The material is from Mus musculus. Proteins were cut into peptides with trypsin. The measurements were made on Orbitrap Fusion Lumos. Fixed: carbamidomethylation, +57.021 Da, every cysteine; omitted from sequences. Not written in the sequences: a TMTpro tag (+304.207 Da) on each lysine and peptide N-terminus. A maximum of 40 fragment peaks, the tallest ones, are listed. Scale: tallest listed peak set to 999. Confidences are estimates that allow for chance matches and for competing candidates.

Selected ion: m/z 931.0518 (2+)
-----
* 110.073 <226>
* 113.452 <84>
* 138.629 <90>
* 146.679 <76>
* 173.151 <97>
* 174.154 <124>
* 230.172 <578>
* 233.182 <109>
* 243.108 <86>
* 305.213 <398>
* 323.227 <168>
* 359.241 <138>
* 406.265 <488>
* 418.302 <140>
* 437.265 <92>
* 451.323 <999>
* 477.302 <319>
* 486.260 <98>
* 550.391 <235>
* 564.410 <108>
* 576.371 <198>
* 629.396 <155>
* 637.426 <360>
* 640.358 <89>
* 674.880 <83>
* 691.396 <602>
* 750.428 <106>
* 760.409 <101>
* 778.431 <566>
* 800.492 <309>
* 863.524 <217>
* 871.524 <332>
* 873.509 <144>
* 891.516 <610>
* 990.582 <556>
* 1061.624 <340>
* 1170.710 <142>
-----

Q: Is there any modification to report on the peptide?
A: Negative.

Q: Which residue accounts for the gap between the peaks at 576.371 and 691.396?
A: The two peaks differ by 115.025; this matches aspartate (D), residue mass 115.027.

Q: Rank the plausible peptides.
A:
* TAVDSLVAYSVK, confident

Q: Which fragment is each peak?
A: y1 (451.323); y2 (550.391); y3 (637.426); y4 (800.492); y5 (871.524); y8 (1170.710); b1 (406.265); b2 (477.302); b3 (576.371); b4 (691.396); b5 (778.431); b6 (891.516); b7 (990.582); b8 (1061.624); b6-H2O (873.509); a6 (863.524); cleaved tag (305.213)

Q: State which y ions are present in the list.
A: y1, y2, y3, y4, y5 and y8.